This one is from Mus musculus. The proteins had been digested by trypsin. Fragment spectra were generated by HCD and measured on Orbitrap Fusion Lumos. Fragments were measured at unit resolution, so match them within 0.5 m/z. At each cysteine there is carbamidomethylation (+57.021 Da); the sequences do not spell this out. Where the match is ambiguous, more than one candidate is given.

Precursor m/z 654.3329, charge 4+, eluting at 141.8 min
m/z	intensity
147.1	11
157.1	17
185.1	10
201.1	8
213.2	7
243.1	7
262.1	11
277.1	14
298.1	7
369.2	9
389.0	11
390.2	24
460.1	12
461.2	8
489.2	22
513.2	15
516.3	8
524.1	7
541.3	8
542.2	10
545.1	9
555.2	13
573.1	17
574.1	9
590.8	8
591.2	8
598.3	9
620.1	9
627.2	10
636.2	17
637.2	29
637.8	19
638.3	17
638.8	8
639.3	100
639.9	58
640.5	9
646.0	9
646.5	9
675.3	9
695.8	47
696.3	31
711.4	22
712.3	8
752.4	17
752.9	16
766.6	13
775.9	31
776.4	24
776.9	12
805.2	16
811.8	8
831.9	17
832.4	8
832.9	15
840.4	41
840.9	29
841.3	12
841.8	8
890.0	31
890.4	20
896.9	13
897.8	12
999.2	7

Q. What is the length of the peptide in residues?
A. Number of residues: 22.

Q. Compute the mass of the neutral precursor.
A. Mass (neutral) 2613.302 Da, computed as (m/z − 1.00728) × 4.

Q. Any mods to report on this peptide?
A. No.

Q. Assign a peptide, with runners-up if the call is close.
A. FNNLEGFLEEFADISKEDQIKK (99%)

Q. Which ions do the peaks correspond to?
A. 147.1 [y1], 262.1 [b2], 489.2 [b4], 516.3 [y4], 637.8 [y11++], 675.3 [b6], 711.4 [y12++], 775.9 [y13++], 840.4 [y14++], 896.9 [y15++], 999.2 [y17++]

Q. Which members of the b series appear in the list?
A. b2, b4 and b6.

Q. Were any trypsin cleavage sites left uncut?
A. Number missed: 2, directly after K16 and K21.

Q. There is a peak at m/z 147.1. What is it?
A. It is y1 at m/z 147.1: the last residue (K), charge 1+.